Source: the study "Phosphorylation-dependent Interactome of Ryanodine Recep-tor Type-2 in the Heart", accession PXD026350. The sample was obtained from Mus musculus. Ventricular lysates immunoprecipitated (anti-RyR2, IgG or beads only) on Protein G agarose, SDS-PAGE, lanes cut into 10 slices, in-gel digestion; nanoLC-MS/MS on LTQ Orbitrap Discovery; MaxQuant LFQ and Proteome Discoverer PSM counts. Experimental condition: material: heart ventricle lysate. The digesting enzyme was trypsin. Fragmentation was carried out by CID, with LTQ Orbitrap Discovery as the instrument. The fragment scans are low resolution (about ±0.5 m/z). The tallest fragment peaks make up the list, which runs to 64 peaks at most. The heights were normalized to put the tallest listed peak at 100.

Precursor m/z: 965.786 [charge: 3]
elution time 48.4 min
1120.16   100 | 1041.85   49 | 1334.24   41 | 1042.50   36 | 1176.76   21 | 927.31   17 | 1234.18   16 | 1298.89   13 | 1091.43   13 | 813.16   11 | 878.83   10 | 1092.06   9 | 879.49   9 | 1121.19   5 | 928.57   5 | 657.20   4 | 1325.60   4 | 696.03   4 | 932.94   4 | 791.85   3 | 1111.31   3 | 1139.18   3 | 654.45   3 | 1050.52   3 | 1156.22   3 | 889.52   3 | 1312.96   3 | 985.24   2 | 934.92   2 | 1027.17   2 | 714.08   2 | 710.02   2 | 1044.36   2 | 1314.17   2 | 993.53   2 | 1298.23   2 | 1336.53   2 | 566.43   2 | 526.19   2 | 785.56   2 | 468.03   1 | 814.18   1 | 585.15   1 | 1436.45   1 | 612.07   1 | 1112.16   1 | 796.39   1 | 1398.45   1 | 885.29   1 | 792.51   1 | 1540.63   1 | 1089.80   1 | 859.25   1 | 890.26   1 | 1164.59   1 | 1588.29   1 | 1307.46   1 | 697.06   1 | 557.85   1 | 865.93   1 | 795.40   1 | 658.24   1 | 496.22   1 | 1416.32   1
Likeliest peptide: VEAEDLGVYYC(pam)FQGSHVPYTFGGGTK - 70% / VEAEDLGVYYC(cam)FQGSHIPYTFGGGTK - 20%
Marked peaks, taking the likeliest candidate:
927.31,y9
654.45,y13^2
791.85,y15^2
878.83,y16^2
1041.85,y18^2
1091.43,y19^2
1120.16,y20^2
1176.76,y21^2
1234.18,y22^2
1298.89,y23^2
1334.24,y24^2
932.94,y25^3
657.20,b6
813.16,b8
1139.18,b10
985.24,b17^2
696.03,b7-H2O
1156.22,b20-H2O^2
658.24,b6 isotope
697.06,b7-H2O isotope
814.18,b8 isotope